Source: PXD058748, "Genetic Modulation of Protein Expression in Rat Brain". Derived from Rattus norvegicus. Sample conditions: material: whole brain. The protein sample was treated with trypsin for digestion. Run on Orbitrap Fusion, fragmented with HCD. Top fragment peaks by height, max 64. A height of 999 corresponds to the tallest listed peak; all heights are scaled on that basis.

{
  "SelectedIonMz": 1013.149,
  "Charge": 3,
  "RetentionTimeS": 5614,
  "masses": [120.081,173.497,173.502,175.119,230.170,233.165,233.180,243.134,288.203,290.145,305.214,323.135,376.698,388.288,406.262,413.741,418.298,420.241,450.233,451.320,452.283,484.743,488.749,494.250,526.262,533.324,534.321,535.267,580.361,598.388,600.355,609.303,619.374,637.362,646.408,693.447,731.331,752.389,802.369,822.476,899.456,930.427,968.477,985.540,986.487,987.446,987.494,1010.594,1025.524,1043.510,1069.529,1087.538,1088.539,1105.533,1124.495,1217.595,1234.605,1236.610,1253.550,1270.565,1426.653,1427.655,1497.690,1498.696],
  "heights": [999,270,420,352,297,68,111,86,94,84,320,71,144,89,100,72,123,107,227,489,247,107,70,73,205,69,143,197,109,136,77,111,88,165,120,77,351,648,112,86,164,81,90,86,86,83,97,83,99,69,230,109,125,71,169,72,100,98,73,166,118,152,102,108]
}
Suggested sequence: [TMTpro]-FGQDFSTFLEAGVEM[Oxidation]AGQAPSQEDR [high, 90%]
Modified residues: a TMTpro tag on the N-terminus and oxidation on M15 | Chemical formula: C125[13C]7H198N32[15N]2O46S | Intensity explained: 49% | Order taken from the database: G2-Q3, L9-A16, P20-E23
Ions assigned:
mz,ion
175.119,y(1)
290.145,y(2)
731.331,y(6)
802.369,y(7)
930.427,y(8)
987.446,y(9)
452.283,b(1)
637.362,b(3)
752.389,b(4)
899.456,b(5)
986.487,b(6)
1087.538,b(7)
1234.605,b(8)
1270.565,y(12)-64
1426.653,y(14)-64
1497.690,y(15)-64
968.477,b(6)-18
1069.529,b(7)-18
120.081,immonium F
305.214,cleaved tag
987.494,b(6) 13C
1088.539,b(7) 13C
1427.655,y(14)-64 13C
1498.696,y(15)-64 13C